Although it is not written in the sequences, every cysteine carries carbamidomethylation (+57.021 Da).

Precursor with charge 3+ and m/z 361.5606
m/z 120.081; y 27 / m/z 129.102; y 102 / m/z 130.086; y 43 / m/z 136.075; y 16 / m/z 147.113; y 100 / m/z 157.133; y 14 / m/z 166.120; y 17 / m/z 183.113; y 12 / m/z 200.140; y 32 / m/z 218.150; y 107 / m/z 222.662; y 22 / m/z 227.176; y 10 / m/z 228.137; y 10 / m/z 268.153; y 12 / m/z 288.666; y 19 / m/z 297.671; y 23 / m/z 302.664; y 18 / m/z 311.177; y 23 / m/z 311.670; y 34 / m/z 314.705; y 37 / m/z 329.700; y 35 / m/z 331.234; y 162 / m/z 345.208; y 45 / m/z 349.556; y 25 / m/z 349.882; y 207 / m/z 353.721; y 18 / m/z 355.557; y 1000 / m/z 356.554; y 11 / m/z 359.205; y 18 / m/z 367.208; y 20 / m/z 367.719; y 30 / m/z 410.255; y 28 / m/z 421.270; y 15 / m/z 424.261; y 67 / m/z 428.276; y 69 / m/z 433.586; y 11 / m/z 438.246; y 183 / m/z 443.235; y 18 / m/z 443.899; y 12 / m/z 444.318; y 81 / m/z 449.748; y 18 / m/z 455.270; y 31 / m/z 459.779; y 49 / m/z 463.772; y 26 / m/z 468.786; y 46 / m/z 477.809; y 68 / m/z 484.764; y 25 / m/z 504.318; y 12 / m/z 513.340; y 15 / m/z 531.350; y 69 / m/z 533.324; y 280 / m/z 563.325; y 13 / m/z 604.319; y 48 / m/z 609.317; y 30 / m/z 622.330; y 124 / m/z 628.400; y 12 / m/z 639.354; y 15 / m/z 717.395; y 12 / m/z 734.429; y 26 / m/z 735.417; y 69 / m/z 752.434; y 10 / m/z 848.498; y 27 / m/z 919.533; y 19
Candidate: QVRAPSLLAK
Confidence: high
Could also be: none
Modifications: none
Elemental formula: C48H87N15O13
Calculated mass: 1081.6608 Da
Precursor error: -0.7 ppm
Observed mass: 1081.660 Da
Peak assignments:
| m/z | ion |
|---|---|
| 355.557 | precursor-H2O(3+) |
| 438.246 | b4-NH3 |
| 331.234 | y3 |
| 622.330 | b6-NH3 |
| 218.150 | y2 |
| 129.102 | y1-H2O |
| 147.113 | y1 |
| 444.318 | y4 |
| 735.417 | b7-NH3 |
| 531.350 | y5 |
| 428.276 | y8(2+) |
| 477.809 | y9(2+) |
| 424.261 | b8-H2O(2+) |
| 459.779 | b9-H2O(2+) |
| 468.786 | b9(2+) |
| 130.086 | y1-NH3 |
| 314.705 | y6(2+) |
| 311.670 | b6-NH3(2+) |
| 200.140 | a2 |
| 455.270 | b4 |
| 367.719 | b7-H2O(2+) |
| 848.498 | b8-NH3 |
| 734.429 | b7-H2O |
| 311.177 | b6-H2O(2+) |
| 222.662 | y4(2+) |
| 367.208 | b3-NH3 |
| 919.533 | b9-NH3 |
| 166.120 | y3(2+) |
| 513.340 | y5-H2O |
| 639.354 | b6 |
| 628.400 | y6 |
| 268.153 | b5-NH3(2+) |
| 752.434 | b7 |
| 228.137 | b2 |
| 227.176 | internal LL |

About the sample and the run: Fragmented by HCD. No biological sample was used; the peptides were synthesised.